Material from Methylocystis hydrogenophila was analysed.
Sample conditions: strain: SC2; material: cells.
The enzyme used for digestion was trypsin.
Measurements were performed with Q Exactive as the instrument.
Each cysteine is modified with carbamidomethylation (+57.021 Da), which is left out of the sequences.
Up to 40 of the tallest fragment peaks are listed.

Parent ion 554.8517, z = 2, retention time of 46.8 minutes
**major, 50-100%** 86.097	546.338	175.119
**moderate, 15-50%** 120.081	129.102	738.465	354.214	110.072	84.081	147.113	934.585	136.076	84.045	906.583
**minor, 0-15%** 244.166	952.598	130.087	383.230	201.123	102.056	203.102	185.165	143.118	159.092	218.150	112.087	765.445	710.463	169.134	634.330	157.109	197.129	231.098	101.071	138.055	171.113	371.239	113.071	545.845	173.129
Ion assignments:
175.119,y1 +R
371.239,y3 +PV
952.598,y9
738.465,b7
934.585,b9 +PV
157.109,y1-H2O
354.214,y3-NH3
545.845,precursor-H2O++
546.338,precursor-NH3++
143.118,internal LG-CO
169.134,internal VP-CO
171.113,internal LG
197.129,internal VP
84.045,Q-NH3 immonium
86.097,L/I immonium
101.071,Q immonium
112.087,R-NH3 immonium
Top candidate: RLQALGVPVR
Certainty: fairly high
Modified residues: none
Chemical formula: C49H89N17O12
Calculated monoisotopic mass: 1107.6877 Da
Mass error: +1.1 ppm
Matched intensity: 57%
Bonds covered: 3 of 9
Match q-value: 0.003
Protein: Adenine phosphoribosyltransferase (apt, A0A3G8M7W8)
Residues: 158-167
Order taken from the database: L2-V7, P8-V9